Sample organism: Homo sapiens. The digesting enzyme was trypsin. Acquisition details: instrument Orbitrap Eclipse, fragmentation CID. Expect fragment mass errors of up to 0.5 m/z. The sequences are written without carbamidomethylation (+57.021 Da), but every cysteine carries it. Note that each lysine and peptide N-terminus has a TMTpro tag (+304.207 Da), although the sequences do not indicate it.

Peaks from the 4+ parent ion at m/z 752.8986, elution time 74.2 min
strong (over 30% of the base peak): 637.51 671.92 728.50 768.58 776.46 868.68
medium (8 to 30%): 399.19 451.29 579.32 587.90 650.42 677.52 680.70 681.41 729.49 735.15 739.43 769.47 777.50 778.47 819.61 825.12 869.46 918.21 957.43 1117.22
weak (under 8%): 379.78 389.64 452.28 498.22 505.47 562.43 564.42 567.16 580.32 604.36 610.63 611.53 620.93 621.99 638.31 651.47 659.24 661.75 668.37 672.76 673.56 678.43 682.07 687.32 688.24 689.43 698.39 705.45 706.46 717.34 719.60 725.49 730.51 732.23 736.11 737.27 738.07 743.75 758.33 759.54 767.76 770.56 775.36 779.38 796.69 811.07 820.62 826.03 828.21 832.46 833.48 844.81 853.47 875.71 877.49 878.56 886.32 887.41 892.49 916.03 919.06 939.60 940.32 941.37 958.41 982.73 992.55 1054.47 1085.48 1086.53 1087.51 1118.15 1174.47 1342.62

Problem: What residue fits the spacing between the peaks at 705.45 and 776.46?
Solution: They sit 71.01 apart, and that matches alanine (A) (residue mass 71.04).

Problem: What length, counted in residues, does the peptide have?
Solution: The peptide has 23 residues.

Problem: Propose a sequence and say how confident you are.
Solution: AEVTAPDGEVSLPSMEVDVQAQK
Confidence: very high, 99%

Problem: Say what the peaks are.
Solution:
y1 451.29
y1 isotope 452.28
y2 579.32
y2 isotope 580.32
b9++ 587.90
b3 604.36
b10++ 637.51
y3 650.42
y3 isotope 651.47
b11-H2O++ 671.92
b11++ 680.70
b4 705.45
b4 isotope 706.46
b12-H2O++ 728.50
y11++ 768.58
b5 776.46
b5 isotope 777.50
y4 778.47
y4 isotope 779.38
y12++ 825.12
y13++ 868.68
y5 877.49
y5 isotope 878.56
y14++ 918.21
y6 992.55
y18++ 1117.22